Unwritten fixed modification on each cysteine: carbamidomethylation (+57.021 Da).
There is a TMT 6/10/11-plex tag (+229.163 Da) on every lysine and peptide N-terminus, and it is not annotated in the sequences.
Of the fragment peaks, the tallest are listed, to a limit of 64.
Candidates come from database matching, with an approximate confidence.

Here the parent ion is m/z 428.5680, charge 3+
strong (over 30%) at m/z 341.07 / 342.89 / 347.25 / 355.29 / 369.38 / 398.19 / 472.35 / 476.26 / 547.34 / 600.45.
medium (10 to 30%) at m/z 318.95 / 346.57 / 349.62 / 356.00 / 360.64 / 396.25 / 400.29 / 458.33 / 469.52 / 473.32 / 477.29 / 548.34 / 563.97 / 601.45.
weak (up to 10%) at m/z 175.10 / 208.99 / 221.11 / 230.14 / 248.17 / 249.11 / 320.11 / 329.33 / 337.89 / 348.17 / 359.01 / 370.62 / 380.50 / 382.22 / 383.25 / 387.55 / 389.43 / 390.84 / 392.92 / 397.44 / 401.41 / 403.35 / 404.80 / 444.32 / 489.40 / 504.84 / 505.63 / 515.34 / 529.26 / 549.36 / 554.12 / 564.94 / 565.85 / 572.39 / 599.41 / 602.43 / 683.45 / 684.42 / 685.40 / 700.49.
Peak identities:
- b4 2+, 369.38
- y5, 547.34
- b3, 600.45
- y4, 476.26
- b2, 472.35
- y3, 347.25
- y6 2+, 342.89
- y5 iso1, 548.34
- b3 iso1, 601.45
- b6 2+, 469.52
- y4 iso1, 477.29
- b2 iso1, 473.32
- y4-H2O, 458.33
- y1, 175.10
- b5 2+, 404.80
- b7 2+, 504.84
- a2, 444.32
- y6, 684.42
- a3, 572.39
Candidate: LEQHAEATR
Conf.: confident, 99%
Could also be: -
Modified residues: only the fixed ones; Precursor mass error: -0.8 ppm; Explained intensity: 58%; Bond coverage: 7 of 8; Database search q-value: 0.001; Source protein: Anoctamin transmembrane domain-containing protein (PCAL00307_LOCUS445, A0A7S4E2C5); Protein positions: 130-138; Residues whose order the peaks leave open: L1-E2

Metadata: Material from Pelagomonas calceolata was analysed. The sample: strain: CCMP1756; material: cells; medium: Aquil synthetic seawater; mixed conditions: iron replete, deplete and resupply at high and low light, day and night, plus pooled reference; fraction: 10. Protease: trypsin. Tandem mass spectra were obtained on LTQ Orbitrap Velos by means of CID fragmentation. Fragment masses are of low resolution, good to about 0.5 m/z.